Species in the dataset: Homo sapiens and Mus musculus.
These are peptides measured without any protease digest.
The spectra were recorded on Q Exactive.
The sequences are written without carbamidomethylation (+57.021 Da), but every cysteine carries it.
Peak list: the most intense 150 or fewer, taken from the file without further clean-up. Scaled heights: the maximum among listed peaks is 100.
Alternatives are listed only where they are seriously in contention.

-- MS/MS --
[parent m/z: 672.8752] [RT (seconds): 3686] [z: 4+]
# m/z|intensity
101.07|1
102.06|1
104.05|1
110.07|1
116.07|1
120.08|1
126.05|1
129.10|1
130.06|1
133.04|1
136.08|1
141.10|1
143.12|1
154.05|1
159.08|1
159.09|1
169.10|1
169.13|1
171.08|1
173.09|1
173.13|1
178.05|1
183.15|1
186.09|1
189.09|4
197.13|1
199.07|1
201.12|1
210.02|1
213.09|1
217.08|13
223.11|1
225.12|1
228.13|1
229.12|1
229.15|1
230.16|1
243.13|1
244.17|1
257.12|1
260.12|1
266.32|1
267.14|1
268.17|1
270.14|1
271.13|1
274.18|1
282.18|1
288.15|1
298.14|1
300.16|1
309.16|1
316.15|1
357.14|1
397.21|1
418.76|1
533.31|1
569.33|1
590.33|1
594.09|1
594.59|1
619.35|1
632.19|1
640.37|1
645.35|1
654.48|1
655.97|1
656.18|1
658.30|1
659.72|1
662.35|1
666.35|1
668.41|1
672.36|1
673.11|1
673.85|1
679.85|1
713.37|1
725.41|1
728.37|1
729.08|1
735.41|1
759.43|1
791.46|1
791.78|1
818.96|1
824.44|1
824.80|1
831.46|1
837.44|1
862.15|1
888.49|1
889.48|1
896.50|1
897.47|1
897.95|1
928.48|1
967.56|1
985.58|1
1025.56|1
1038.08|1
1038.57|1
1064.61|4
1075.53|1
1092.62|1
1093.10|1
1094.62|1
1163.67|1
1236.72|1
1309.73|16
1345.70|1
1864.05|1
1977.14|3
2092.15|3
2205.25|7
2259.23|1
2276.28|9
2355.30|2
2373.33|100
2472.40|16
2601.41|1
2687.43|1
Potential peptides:
- SEVVRVQATGFNLLYEIISPRPSL [0.60]
Interpreted peaks: y5 at 569.33, y14++ at 831.46, y21++++ at 594.09, y22 at 2472.40, y22++ at 1236.72, y22+++ at 824.80, y23 at 2601.41, b2 at 217.08, b3 at 316.15, b21 at 2373.33, b21+++ at 791.78, y2-H2O at 201.12, y4-NH3++ at 228.13, b2-H2O at 199.07, b3-H2O at 298.14, b4-H2O at 397.21, b21-H2O at 2355.30, a2 at 189.09, a3 at 288.15, int TG at 159.08, int AT at 173.09, int EI-H2O at 225.12, int EV at 229.12, int EI at 243.13, immonium Q at 101.07, immonium E at 102.06, immonium F at 120.08, immonium Y at 136.08